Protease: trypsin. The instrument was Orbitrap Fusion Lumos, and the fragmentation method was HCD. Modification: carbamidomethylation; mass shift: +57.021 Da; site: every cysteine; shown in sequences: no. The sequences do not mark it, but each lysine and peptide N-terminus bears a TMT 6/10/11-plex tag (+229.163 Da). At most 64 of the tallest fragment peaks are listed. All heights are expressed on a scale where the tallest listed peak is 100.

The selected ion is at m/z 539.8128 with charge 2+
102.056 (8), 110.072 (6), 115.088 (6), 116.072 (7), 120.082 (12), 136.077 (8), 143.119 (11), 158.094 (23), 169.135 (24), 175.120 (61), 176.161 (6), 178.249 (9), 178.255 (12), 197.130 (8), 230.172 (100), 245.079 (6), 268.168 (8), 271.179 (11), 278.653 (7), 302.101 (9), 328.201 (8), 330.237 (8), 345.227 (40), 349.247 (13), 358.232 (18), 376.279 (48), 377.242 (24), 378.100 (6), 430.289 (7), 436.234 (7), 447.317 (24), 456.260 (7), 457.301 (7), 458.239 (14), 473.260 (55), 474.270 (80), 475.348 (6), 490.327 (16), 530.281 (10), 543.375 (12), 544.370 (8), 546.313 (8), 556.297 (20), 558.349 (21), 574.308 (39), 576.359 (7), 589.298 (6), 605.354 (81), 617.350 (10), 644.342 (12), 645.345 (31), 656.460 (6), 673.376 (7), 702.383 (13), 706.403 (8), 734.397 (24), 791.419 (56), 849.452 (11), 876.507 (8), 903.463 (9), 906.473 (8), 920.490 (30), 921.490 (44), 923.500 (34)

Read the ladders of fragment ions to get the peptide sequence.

In neutral form, the 2+ precursor at m/z 539.8128 has a mass of 1077.611 Da.

From the C-terminus, the y series, with water plus one proton (19.018) as its origin:
y1 175.120: +156.102 = R
y3 345.227: +170.107 = tentatively A + V, or G + L/I, order unknown
y4 474.270: +129.043 = E
y5 589.298: +115.028 = D
y6 702.383: +113.085 = L/I
Last y -> MH+ (whole peptide): 376.24 = F with the terminal +229.16

b ions in order from the N-terminus, measured from a proton (1.007):
b1 377.242: +376.235 = F with the terminal +229.16
b2 490.327: +113.085 = L/I
b3 605.354: +115.027 = D
b4 734.397: +129.043 = E
b5 791.419: +57.022 = G
MH+ - H2O - last b ion: 269.19 = tentatively L/I + R, order unknown

From b 791.419, y 175.120 and the neutral mass: 113.09 = L/I

The matched peptide is FLDEGLR, calculated mass 1077.602 Da. The mass differences alone cannot distinguish L from I.

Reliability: high
Annotated peaks: 230.172 (intact tag), 605.354 (b3), 474.270 (y4), 175.120 (y1), 791.419 (b5), 345.227 (y3), 734.397 (b4), 377.242 (b1), 158.094 (y1-NH3), 490.327 (b2), 349.247 (a1), 702.383 (y6), 120.082 (immonium F), 271.179 (y2-NH3), 302.101 (DEG internal), 102.056 (immonium E), 328.201 (y3-NH3), 706.403 (a4), 456.260 (y4-H2O), 589.298 (y5)